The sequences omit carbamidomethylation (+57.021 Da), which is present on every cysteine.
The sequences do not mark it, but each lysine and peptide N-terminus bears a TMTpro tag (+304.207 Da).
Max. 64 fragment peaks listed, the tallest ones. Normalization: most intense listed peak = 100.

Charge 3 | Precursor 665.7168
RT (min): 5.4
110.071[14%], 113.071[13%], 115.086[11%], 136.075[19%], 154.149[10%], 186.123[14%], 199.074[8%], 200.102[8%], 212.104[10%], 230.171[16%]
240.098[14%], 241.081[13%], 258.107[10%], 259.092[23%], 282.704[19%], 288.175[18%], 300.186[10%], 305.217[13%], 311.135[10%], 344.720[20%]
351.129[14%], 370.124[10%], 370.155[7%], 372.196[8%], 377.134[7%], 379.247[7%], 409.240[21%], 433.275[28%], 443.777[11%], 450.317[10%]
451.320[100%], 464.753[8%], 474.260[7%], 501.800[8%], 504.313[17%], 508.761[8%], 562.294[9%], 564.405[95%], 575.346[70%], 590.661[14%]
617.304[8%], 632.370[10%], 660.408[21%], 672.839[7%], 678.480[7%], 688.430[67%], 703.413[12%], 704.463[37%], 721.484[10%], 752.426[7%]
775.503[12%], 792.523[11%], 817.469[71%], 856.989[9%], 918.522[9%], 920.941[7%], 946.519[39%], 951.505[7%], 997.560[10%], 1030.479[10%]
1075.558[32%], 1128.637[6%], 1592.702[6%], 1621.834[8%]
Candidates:
1) QAALEEEQAR(+0.98)LK	90%
Modifications: citrullination on R10 | Formula: C74[13C]14H149N19[15N]4O28 | Calculated mass: 1994.1294 Da | Precursor mass error: -0.4 ppm | Share of listed intensity explained: 61% | Bond coverage: 11 of 11 | Protein: Phosphatidylinositol-binding clathrin assembly protein (PICALM, Q13492) | Organism: Homo sapiens | Observed mass: 1994.129 Da
Peak identities:
ion	m/z
internal QA	200.102
internal EQ-H2O	240.098
internal EE-H2O	241.081
internal EQ	258.107
internal EE	259.092
y2^2	282.704
tag ion	305.217
b1	433.275
y1	451.320
b2	504.313
y2	564.405
b3	575.346
b4	688.430
y3-NH3	704.463
y3	721.484
y4-NH3	775.503
y4	792.523
b5	817.469
a6	918.522
b6	946.519
b7	1075.558

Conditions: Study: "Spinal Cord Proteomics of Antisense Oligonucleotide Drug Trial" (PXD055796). Derived from Homo sapiens. Recorded for this sample: run type: fraction series; material: spinal cord tissue; extract: high-pH reversed-phase peptide fraction; fraction: 54. Digestion: trypsin. Recorded with HCD fragmentation (instrument: Orbitrap Astral).